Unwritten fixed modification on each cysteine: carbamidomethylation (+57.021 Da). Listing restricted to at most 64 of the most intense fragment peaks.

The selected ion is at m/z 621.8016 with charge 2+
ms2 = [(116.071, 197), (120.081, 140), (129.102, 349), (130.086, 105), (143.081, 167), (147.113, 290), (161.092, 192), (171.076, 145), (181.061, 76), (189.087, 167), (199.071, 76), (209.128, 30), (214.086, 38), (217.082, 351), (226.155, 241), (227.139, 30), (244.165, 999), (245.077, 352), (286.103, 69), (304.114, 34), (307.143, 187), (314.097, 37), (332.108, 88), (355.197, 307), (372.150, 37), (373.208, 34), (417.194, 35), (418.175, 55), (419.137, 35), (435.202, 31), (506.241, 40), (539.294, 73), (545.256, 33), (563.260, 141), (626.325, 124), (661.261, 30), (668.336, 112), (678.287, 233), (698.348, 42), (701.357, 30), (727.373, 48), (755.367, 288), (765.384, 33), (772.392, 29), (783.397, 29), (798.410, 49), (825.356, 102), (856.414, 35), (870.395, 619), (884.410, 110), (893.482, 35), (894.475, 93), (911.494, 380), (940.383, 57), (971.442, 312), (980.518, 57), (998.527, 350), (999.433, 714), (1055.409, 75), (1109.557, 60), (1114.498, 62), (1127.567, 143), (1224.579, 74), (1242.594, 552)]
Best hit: DESPLRGDEPK - very strong, 99%
Mods: none
Molecular formula: C51H83N15O21
Calculated mass: 1241.5888 Da
Matched intensity: 71%
Bond coverage: 9 of 10
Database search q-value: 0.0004
Neutral mass: 1241.589 Da
Order taken from the database: P4-L5
Annotated peaks: 129.10 is y1-H2O, 130.09 is y1-NH3, 147.11 is y1, 217.08 is a2, 226.16 is y2-H2O, 227.14 is y2-NH3, 244.17 is y2, 245.08 is b2, 304.11 is a3, 314.10 is b3-H2O, 332.11 is b3, 355.20 is y3-H2O, 373.21 is y3, 539.29 is internal PLRGD, 545.26 is y5, 668.34 is internal PLRGDE, 698.35 is b6, 701.36 is y6, 727.37 is a7, 755.37 is b7, 870.40 is b8, 893.48 is y8-H2O, 894.48 is y8-NH3, 911.49 is y8, 971.44 is a9, 980.52 is y9-H2O, 998.53 is y9, 999.43 is b9, 1109.56 is y10-H2O, 1127.57 is y10, 1242.59 is p

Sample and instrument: The study covers Spodoptera frugiperda and Trichoplusia ni. Sample conditions: strain: Sf21; material: cells; extract: tryptic peptides, high pH reversed-phase prefractionated; method: MaxQuant Andromeda peak list, HCD FTMS. Digestion enzyme: trypsin. Note that fragments of known charge are reported as if singly charged.